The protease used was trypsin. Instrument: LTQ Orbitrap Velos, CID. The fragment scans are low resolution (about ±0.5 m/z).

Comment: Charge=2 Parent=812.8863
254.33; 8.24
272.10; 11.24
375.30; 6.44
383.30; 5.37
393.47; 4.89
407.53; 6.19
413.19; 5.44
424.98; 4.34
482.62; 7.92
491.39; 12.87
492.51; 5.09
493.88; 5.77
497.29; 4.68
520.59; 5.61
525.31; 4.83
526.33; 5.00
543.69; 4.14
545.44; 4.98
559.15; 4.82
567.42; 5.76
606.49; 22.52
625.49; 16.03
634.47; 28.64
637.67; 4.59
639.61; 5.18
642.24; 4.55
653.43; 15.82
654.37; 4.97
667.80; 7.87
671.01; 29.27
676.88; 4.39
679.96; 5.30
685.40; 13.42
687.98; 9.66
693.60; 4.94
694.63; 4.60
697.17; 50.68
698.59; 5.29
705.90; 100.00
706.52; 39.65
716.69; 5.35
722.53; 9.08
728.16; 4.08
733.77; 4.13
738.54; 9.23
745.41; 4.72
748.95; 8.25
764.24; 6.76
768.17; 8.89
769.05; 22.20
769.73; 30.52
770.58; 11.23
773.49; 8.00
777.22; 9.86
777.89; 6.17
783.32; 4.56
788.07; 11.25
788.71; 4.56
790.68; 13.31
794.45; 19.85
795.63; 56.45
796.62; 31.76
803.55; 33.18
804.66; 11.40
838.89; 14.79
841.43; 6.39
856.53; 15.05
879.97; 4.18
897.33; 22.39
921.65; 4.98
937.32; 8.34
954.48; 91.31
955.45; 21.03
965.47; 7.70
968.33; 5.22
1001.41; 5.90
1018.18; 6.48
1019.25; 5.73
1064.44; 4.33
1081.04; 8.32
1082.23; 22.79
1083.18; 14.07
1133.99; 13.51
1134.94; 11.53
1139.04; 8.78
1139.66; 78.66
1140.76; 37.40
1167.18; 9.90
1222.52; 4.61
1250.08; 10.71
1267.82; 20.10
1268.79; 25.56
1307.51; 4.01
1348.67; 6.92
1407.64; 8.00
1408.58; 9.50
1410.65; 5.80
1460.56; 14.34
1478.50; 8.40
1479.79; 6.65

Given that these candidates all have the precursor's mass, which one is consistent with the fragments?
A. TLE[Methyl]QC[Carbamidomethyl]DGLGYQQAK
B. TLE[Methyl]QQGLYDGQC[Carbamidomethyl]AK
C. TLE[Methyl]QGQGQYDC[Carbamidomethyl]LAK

C - TLE[Methyl]QGQGQYDC[Carbamidomethyl]LAK. Matches (b and y ions) = 9 for A, 10 for B and 19 for C.

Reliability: probable
Peak identities: 491.39 = y4, 492.51 = y4 M+1, 525.31 = b5-H2O, 526.33 = b5-NH3, 606.49 = y5, 625.49 = y11-H2O++, 634.47 = y11++, 653.43 = b6-H2O, 697.17 = y12-H2O++, 705.90 = y12++, 769.73 = y6, 770.58 = y6 M+1, 803.55 = parent-H2O++, 856.53 = b8, 897.33 = y7, 954.48 = y8, 955.45 = y8 M+1, 1001.41 = b9-H2O, 1064.44 = y9-H2O, 1139.66 = y10, 1140.76 = y10 M+1, 1267.82 = y11, 1407.64 = b12, 1410.65 = y12, 1478.50 = b13